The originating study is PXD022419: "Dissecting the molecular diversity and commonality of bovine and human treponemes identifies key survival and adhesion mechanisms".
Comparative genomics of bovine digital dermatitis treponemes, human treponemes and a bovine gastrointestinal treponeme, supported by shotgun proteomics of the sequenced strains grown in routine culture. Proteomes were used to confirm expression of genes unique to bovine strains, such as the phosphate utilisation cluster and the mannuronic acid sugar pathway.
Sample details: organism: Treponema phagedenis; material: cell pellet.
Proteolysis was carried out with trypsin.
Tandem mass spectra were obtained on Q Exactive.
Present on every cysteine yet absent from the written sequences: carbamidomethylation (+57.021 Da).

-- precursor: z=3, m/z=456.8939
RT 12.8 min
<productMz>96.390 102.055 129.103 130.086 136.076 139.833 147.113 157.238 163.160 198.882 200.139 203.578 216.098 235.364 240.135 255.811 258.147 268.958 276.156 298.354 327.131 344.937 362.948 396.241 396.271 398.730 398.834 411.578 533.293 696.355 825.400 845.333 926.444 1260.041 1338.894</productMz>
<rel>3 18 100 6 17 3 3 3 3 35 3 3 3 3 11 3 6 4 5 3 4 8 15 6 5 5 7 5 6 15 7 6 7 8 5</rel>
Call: AKNETEYEKEK (near certain, 99%)
Mods: none
Elemental formula: C58H93N15O23
Protein: Lysine--tRNA ligase (lysS, A0AAE6IV12)
Location: 351-361
Neutral mass: 1367.660 Da
Peak annotations: 102.055 -> immonium E, 129.103 -> y1-18, 130.086 -> y1-17, 136.076 -> immonium Y, 147.113 -> y1, 200.139 -> b2, 258.147 -> y2-18, 276.156 -> y2, 533.293 -> y4, 696.355 -> y5, 825.400 -> y6, 926.444 -> y7